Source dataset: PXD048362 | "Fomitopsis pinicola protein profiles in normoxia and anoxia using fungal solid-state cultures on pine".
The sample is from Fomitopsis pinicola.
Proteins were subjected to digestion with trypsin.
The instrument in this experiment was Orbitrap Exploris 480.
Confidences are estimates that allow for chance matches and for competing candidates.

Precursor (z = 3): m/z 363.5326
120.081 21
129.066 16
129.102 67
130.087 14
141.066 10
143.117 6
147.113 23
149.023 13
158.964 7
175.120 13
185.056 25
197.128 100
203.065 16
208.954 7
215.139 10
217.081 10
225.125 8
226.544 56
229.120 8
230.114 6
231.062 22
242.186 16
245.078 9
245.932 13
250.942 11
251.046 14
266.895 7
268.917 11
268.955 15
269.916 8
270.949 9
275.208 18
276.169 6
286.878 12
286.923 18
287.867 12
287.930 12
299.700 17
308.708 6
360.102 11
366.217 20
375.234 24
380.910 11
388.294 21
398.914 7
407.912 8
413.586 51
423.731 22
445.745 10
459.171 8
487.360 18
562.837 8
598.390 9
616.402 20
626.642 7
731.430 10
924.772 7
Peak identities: 147.113 -> y1 | 275.208 -> y2 | 388.294 -> y3 | 487.360 -> y4 | 616.402 -> y5 | 308.708 -> y5 2+ | 731.430 -> y6 | 366.217 -> y6 2+ | 423.731 -> y7 2+ | 129.102 -> y1-H2O | 130.087 -> y1-NH3 | 598.390 -> y5-H2O | 299.700 -> y5-H2O 2+ | 225.125 -> b2-H2O | 215.139 -> a2 | 360.102 -> int(DDE) | 459.171 -> int(DDEV)
Proposed peptide: ELDDEVLKK
Confidence in the match: 99%
Modified residues: none; Formula: C47H81N11O18; Calculated mass: 1087.5761 Da; Precursor mass error: -0.1 ppm; Share of listed intensity explained: 32%; Bonds covered: 7 of 8; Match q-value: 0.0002; Protein match: Large ribosomal subunit protein uL18 C-terminal eukaryotes domain-containing protein (FOMPIDRAFT_1022326, S8EHU1)